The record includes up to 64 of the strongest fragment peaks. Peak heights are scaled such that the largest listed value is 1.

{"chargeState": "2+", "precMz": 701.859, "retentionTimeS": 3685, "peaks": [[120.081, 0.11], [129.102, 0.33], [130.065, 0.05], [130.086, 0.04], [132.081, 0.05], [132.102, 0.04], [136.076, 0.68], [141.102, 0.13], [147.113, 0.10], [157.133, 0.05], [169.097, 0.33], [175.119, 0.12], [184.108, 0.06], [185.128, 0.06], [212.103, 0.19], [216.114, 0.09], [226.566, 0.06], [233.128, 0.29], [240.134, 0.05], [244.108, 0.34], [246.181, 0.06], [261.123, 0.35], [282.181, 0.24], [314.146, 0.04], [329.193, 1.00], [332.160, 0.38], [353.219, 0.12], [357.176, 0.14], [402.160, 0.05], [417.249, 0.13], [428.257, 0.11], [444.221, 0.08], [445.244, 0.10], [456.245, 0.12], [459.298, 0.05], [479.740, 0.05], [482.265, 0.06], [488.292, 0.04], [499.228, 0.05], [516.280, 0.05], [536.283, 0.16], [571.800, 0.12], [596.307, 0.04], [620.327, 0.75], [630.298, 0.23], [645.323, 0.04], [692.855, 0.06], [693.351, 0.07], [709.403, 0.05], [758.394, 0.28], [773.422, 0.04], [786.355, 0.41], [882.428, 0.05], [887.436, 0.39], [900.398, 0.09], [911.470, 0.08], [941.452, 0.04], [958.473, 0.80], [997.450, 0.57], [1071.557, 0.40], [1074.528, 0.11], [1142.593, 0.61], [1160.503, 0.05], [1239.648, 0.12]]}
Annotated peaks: y1 +R at 175.119, y3 +GP at 329.193, y4 +D at 444.221, y5 +W at 630.298, y6 +K at 758.394, y7 +E at 887.436, y8 +A at 958.473, y8++ at 479.740, y9 +L at 1071.557, y9++ at 536.283, y10 +A at 1142.593, y10++ at 571.800, y11 +P at 1239.648, y11++ at 620.327, b2 +YP at 261.123, b3 +A at 332.160, b4 +L at 445.244, b5 +A at 516.280, b6 +E at 645.323, b7 +K at 773.422, b9 +WD at 1074.528, y8-NH3 at 941.452, b3-H2O at 314.146, a2 at 233.128, a4 at 417.249, prec-H2O++ at 692.855, prec-NH3++ at 693.351, int. PA-CO at 141.102, int. AL-CO at 157.133, int. PA at 169.097, int. AL at 185.128, int. PAL at 282.181, int. PALA at 353.219, imm. Y at 136.076
Assignment: YPALAEKWDGPR (confidence 0.99)
Mods: none
Calculated monoisotopic mass: 1401.7041 Da
Intensity explained: 70%
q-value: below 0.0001
Organism: Fervidobacterium pennivorans
Order taken from the database: G10-P11

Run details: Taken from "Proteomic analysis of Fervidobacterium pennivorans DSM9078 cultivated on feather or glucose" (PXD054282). organism=Fervidobacterium pennivorans DSM 9078. The study asks which enzymes the thermophilic anaerobe Fervidobacterium pennivorans DSM 9078 uses to degrade chicken feather keratin. Cells were grown with feather or glucose as the sole carbon source, and both the cellular proteome and the exoproteome were analysed by label-free shotgun proteomics. Protein digestion was performed with trypsin. Acquired on Orbitrap Exploris 480.